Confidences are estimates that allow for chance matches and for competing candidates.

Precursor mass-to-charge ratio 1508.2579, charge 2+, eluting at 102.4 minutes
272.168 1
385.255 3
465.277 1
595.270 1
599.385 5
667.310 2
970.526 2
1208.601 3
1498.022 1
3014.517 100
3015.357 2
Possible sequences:
1. FDIYQSPLMIGAAGSAYM(ox)INDAATILPR (confidence 55%)
2. FDIYQSPLM(ox)IGAAGSAYMINDAATILPR (confidence 5%)
Observed mass: 3014.501 Da
Annotation (first sequence):
y5 599.385
y3 385.255
b10 1208.601
y9 970.526
b5 667.310
y2 272.168

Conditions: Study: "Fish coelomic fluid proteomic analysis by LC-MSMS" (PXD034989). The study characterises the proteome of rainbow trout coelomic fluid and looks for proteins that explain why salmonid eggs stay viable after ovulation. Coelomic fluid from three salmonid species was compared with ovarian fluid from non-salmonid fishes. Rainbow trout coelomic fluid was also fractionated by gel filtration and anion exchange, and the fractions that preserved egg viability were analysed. Proteins were cut into peptides with trypsin. Source instrument: timsTOF Pro.